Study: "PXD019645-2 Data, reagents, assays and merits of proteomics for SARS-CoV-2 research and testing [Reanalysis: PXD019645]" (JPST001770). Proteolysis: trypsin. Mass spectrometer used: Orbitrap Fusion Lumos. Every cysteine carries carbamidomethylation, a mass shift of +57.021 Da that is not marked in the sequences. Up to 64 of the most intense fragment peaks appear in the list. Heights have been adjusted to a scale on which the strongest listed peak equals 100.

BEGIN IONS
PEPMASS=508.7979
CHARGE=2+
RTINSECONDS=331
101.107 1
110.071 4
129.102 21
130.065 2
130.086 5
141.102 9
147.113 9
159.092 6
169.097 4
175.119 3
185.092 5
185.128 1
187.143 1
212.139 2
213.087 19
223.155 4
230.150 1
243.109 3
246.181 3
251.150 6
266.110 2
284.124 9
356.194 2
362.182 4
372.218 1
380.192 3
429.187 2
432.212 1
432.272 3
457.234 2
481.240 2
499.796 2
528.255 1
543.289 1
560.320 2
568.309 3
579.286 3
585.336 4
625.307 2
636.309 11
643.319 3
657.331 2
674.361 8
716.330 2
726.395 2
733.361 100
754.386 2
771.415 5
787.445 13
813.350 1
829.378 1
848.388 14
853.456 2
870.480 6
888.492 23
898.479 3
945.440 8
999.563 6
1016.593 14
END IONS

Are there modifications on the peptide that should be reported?
Nope.

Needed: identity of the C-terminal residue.
Lysine, written K.

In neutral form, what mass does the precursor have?
The calculation (m/z − 1.00728) × 2 returns 1015.581 Da.

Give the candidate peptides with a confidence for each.
KTINQWVK
Certainty: 99%

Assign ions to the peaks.
101.107,a1
129.102,y1-H2O
130.086,y1-NH3
147.113,y1
159.092,W immonium
212.139,b2-H2O
230.150,b2
246.181,y2
356.194,int INQ
429.187,int NQW
499.796,precursor-H2O^2
528.255,int NQWV
543.289,y4-NH3
560.320,y4
568.309,b5-NH3
585.336,b5
657.331,y5-NH3
674.361,y5
754.386,b6-NH3
771.415,b6
787.445,y6
853.456,b7-NH3
870.480,b7
888.492,y7
1016.593,precursor

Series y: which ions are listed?
y1, y2, y4, y5, y6 and y7.

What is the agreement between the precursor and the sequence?
Compared with the calculated m/z (508.7980), the error amounts to -0.2 ppm.